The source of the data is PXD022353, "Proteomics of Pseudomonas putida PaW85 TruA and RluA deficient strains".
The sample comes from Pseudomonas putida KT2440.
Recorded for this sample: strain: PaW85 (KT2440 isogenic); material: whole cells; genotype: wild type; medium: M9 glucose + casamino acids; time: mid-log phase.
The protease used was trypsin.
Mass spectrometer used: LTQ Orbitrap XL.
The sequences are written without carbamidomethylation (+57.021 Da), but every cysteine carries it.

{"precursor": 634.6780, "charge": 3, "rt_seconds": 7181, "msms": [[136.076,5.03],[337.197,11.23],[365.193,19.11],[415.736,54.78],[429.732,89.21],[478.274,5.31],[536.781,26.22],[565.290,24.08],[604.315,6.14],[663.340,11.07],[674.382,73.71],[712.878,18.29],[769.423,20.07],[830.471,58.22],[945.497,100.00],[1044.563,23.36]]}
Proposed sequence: LGGHLVSGHVDGVGEIISR (confidence 90%)
Elemental formula: C82H136N26O26
Monoisotopic mass: 1901.0119 Da
Error: +0.1 ppm
Explained intensity: 98%
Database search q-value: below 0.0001
Protein: Riboflavin synthase (ribE, Q88QH8)
Taxon: Pseudomonas putida
Precursor neutral mass: 1901.012 Da
Fragment assignments: 674.382 = y6, 830.471 = y8, 415.736 = y8++, 945.497 = y9, 1044.563 = y10, 663.340 = y13++, 712.878 = y14++, 769.423 = y15++, 365.193 = b4, 478.274 = b5, 429.732 = b9++, 536.781 = b11++, 565.290 = b12++, 337.197 = a4